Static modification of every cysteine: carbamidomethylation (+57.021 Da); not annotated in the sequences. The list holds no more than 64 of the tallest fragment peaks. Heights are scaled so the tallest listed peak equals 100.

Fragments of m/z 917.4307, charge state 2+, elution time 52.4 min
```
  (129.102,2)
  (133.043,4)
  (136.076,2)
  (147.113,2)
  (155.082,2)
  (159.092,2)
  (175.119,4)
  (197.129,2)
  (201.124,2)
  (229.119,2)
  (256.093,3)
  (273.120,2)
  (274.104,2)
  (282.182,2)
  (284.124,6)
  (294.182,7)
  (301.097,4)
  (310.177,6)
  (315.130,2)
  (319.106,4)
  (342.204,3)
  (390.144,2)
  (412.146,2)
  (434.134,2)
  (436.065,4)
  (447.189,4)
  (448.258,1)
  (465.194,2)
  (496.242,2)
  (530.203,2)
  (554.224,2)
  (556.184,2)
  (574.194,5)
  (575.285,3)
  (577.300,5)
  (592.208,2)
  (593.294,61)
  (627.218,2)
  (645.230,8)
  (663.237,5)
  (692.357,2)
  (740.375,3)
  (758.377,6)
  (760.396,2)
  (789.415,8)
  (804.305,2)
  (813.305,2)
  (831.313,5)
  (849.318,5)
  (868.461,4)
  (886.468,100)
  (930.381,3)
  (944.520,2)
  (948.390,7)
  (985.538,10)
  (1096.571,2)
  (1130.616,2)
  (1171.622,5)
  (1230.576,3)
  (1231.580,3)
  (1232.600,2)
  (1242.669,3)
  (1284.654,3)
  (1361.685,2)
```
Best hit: DGTCSAAWVPPVPGEYK, probability 99%
Precursor error: +3.5 ppm; Cleavages seen: 12 of 16; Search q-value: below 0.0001; Neutral mass: 1832.847 Da; Order not fixed by the main ion series: D1-T3, S5-A6, G14-E15
Peak annotations: 129.102 y1-18, 133.043 imm C(cam), 136.076 imm Y, 147.113 y1, 155.082 PG internal, 159.092 imm W, 197.129 VP internal, 256.093 b3-18, 274.104 b3, 284.124 PGE internal, 294.182 VPP internal, 301.097 GTC-18 internal, 310.177 y2, 319.106 GTC internal, 390.144 CSAA internal, 434.134 b4, 447.189 PGEY internal, 448.258 PPVPG internal, 496.242 y4, 574.194 b6-18, 575.285 y5-18, 577.300 PPVPGE internal, 592.208 b6, 593.294 y5, 645.230 b7-18, 663.237 b7, 692.357 y6, 789.415 y7, 831.313 b8-18, 849.318 b8, 868.461 y8-18, 886.468 y8, 930.381 b9-18, 948.390 b9, 985.538 y9, 1171.622 y10

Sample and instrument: Digestion enzyme: trypsin. How were the ions fragmented? By HCD.